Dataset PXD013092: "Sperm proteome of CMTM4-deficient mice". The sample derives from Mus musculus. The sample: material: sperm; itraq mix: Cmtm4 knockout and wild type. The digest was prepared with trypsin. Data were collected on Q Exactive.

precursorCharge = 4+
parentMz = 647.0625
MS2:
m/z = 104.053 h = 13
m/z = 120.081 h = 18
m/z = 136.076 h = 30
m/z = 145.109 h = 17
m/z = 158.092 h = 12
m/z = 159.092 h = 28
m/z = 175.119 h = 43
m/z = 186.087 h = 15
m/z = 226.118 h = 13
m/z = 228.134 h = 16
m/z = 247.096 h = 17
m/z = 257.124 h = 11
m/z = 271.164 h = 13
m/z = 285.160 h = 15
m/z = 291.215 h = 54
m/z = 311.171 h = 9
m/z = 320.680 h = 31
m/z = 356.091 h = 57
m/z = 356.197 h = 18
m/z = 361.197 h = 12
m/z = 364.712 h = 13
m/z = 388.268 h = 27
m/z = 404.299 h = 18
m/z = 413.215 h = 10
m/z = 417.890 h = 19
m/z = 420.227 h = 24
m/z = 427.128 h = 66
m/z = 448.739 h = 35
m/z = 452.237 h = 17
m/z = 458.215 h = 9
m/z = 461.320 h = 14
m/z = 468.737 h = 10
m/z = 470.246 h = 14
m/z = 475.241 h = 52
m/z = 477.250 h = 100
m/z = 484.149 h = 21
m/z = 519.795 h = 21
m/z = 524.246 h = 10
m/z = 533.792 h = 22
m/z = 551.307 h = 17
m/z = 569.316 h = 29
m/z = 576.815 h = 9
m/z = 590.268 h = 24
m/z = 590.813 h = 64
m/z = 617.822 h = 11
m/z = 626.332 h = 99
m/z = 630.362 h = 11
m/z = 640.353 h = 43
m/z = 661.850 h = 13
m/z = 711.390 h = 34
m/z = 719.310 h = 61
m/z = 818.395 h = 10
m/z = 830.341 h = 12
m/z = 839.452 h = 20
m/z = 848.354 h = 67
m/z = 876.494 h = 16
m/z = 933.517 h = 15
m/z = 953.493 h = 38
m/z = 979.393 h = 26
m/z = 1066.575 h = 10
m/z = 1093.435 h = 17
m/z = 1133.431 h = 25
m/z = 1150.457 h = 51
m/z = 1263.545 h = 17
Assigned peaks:
y1 +R 175.119
y2 +W 361.197
y3 +N 475.241
y4 +D 590.268
y5 +E 719.310
y6 +E 848.354
y7 +M 979.393
y8 +N 1093.435
y9 +G 1150.457
y10 +L 1263.545
b3 +[+144.1021]-SHT 470.246
b4 +V 569.316
b4(2+) 285.160
b5 +A 640.353
b5(2+) 320.680
b6 +A 711.390
b6(2+) 356.197
b7 +Q 839.452
b7(2+) 420.227
b8(2+) +G 448.739
b9 +G 953.493
b9(2+) 477.250
b10 +I 1066.575
b10(2+) 533.792
b11(2+) +N 590.813
b12(2+) +A 626.332
b13(2+) +A 661.850
y1-17 158.092
y3-17 458.215
y6-18 830.341
y9-17 1133.431
b3-18 452.237
b4-18 551.307
b9-17(2+) 468.737
b12-17(2+) 617.822
internal QG 186.087
internal IN 228.134
internal AQG 257.124
Imm-M 104.053
Imm-W 159.092
cleaved tag 145.109
Peptide call: [+144.1021]-SHTVAAQGGINAALGNMEEDNWR, probability 0.99
Chemical formula: C105[13C]3H169N34[15N]O37S
Calculated monoisotopic mass: 2584.2210 Da
Bonds covered: 20 of 22
Source protein: Succinate dehydrogenase [ubiquinone] flavoprotein subunit, mitochondrial (Sdha, Q8K2B3)
Residues: 98-120
Organism: Mus musculus
Neutral mass: 2584.221 Da